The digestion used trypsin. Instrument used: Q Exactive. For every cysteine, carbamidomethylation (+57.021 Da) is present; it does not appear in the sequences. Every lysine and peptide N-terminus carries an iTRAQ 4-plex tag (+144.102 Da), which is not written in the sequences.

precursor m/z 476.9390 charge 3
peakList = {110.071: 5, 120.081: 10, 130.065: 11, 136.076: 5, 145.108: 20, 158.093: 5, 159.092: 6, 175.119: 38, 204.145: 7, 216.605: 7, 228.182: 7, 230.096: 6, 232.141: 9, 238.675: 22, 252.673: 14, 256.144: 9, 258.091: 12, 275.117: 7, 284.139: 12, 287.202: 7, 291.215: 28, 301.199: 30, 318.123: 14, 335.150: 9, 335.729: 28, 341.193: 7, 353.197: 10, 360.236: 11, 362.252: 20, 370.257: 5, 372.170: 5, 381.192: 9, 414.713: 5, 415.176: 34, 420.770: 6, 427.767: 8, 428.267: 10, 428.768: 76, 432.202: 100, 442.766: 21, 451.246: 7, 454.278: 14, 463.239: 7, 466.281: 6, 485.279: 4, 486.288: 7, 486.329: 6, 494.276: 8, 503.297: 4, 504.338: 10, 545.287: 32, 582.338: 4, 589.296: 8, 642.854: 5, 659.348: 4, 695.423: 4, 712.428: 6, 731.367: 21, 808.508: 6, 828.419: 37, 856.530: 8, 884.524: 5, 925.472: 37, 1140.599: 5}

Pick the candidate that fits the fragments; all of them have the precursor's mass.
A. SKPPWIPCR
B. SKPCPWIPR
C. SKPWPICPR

Answer: A (SKPPWIPCR).

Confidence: 0.99
Ions assigned:
m/z 175.119: y1
m/z 335.150: y2
m/z 432.202: y3
m/z 216.605: y3^2
m/z 545.287: y4
m/z 731.367: y5
m/z 828.419: y6
m/z 414.713: y6^2
m/z 925.472: y7
m/z 463.239: y7^2
m/z 232.141: b1
m/z 504.338: b2
m/z 252.673: b2^2
m/z 301.199: b3^2
m/z 884.524: b5
m/z 442.766: b5^2
m/z 158.093: y1-NH3
m/z 318.123: y2-NH3
m/z 415.176: y3-NH3
m/z 486.329: b2-H2O
m/z 204.145: a1
m/z 856.530: a5
m/z 230.096: int PC-CO
m/z 256.144: int PW-CO
m/z 258.091: int PC
m/z 284.139: int PW
m/z 370.257: int KP
m/z 381.192: int PPW
m/z 494.276: int PPWI
m/z 159.092: imm. W
m/z 145.108: whole tag